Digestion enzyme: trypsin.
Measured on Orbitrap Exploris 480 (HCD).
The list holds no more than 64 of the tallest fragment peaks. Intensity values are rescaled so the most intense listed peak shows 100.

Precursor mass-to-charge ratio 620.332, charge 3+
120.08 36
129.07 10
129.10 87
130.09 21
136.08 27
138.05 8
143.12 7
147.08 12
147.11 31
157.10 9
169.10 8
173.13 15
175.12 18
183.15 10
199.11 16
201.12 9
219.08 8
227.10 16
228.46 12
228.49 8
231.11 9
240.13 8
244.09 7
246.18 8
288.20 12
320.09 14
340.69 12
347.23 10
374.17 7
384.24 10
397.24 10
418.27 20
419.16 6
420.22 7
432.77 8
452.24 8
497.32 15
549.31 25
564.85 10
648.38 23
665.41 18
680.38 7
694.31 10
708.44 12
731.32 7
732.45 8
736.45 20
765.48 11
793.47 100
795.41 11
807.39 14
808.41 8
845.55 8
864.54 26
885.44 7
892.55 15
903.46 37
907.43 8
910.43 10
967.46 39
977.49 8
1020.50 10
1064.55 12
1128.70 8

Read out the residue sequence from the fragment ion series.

The precursor at m/z 620.332, charge 3+, has a neutral mass of 1857.974 Da.

y-ion ladder, read starting at the C-terminus, from H2O plus a proton (19.018):
y1 147.11: +128.09 = K
y2 246.18: +99.07 = V
y3 347.23: +101.05 = T
y4 418.27: +71.04 = A
y5 549.31: +131.04 = M
y6 648.38: +99.07 = V
y7 795.41: +147.03 = M(+15.99)
y8 910.43: +115.02 = D
y9 967.46: +57.03 = G
Between the last y ion and the whole peptide (MH+): 891.52 = an unread stretch

Beginning at a proton (1.007), read the b ions from the N-terminus:
b? 384.24: +383.23 = an unread stretch
b? 497.32: +113.08 = L/I
b? 665.41: +168.09 = a gap, perhaps A + P
b? 736.45: +71.04 = A
b? 793.47: +57.02 = G
b? 892.55: +99.08 = V

What the steps support is <gap 383.23>L<gap 168.09>AGVGDM(ox)VMATVK; they leave the rest open. L is written for L/I.

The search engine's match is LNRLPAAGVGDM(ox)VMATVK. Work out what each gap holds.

LNR weighs 383.228, for the gap of 383.23.
PA weighs 168.090, for the gap of 168.09.
Its calculated mass is 1857.980 Da, and the precursor gives 1857.974.

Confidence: near certain
Identified fragments: 793.47 b8; 129.10 y1-18; 967.46 y9; 903.46 y9-64; 147.11 y1; 864.54 a9; 549.31 y5; 648.38 y6; 130.09 y1-17; 418.27 y4; 736.45 b7; 665.41 b6; 892.55 b9; 497.32 b4; 320.09 int. GDM(ox); 795.41 y7; 765.48 a8; 397.24 b8^2; 384.24 b3; 347.23 y3; 910.43 y8; 201.12 y4-17^2; 240.13 int. PAA; 246.18 y2; 419.16 int. VGDM(ox)
Probably co-isolated: PEFLEDPSVLTKDKLK/3 at m/z 620.35, with 227.10 b2; 374.17 b3; 731.32 b6; 845.55 y7; 1128.70 y10